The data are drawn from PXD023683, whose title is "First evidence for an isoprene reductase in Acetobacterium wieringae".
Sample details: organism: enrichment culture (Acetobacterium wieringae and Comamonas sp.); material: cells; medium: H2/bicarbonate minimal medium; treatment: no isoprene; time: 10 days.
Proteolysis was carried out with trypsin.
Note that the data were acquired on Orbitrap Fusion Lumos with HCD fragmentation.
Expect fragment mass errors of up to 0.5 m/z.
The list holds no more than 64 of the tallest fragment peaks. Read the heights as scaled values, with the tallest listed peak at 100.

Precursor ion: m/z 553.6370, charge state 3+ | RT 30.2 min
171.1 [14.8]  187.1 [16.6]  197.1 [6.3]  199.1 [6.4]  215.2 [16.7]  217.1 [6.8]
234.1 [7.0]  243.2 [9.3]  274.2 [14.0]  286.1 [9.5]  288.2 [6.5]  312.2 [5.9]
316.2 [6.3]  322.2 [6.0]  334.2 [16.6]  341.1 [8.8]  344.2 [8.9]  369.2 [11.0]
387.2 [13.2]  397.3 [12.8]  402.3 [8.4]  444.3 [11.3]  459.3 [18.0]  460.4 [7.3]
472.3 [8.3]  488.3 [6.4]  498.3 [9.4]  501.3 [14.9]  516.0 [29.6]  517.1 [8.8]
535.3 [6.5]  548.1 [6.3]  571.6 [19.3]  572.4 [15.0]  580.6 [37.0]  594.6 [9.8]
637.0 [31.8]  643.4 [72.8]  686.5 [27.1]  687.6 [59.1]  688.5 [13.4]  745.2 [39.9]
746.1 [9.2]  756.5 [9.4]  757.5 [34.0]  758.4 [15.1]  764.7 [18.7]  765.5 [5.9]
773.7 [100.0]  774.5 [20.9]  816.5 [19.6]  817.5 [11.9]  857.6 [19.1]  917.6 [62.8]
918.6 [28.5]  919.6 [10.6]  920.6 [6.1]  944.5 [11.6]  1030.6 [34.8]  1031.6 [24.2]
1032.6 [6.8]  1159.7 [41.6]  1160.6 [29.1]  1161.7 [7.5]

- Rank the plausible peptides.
  1. LGDTIEITESRPLSK (99%)

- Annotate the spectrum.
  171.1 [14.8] [b2+]  187.1 [16.6] [?]  197.1 [6.3] [?]  199.1 [6.4] [?]  215.2 [16.7] [?]  217.1 [6.8] [y2-NH3+]
234.1 [7.0] [y2+]  243.2 [9.3] [?]  274.2 [14.0] [?]  286.1 [9.5] [b3+]  288.2 [6.5] [?]  312.2 [5.9] [?]
316.2 [6.3] [?]  322.2 [6.0] [?]  334.2 [16.6] [?]  341.1 [8.8] [?]  344.2 [8.9] [?]  369.2 [11.0] [b4-H2O+]
387.2 [13.2] [b4+]  397.3 [12.8] [?]  402.3 [8.4] [?]  444.3 [11.3] [y4+]  459.3 [18.0] [y8++]  460.4 [7.3] [?]
472.3 [8.3] [?]  488.3 [6.4] [?]  498.3 [9.4] [?]  501.3 [14.9] [?]  516.0 [29.6] [y9++]  517.1 [8.8] [?]
535.3 [6.5] [?]  548.1 [6.3] [?]  571.6 [19.3] [y10-H2O++]  572.4 [15.0] [?]  580.6 [37.0] [y10++]  594.6 [9.8] [?]
637.0 [31.8] [y11++]  643.4 [72.8] [?]  686.5 [27.1] [?]  687.6 [59.1] [y6+ or y12++]  688.5 [13.4] [?]  745.2 [39.9] [y13++]
746.1 [9.2] [?]  756.5 [9.4] [?]  757.5 [34.0] [?]  758.4 [15.1] [?]  764.7 [18.7] [?]  765.5 [5.9] [?]
773.7 [100.0] [y14++]  774.5 [20.9] [?]  816.5 [19.6] [y7+]  817.5 [11.9] [y7+ M+1]  857.6 [19.1] [?]  917.6 [62.8] [y8+]
918.6 [28.5] [y8+ M+1]  919.6 [10.6] [?]  920.6 [6.1] [?]  944.5 [11.6] [?]  1030.6 [34.8] [y9+]  1031.6 [24.2] [y9+ M+1]
1032.6 [6.8] [?]  1159.7 [41.6] [y10+]  1160.6 [29.1] [y10+ M+1]  1161.7 [7.5] [?]

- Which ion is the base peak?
  Ion y14++ is the peak at m/z 773.7: the last 14 residues (GDTIEITESRPLSK), charge 2+.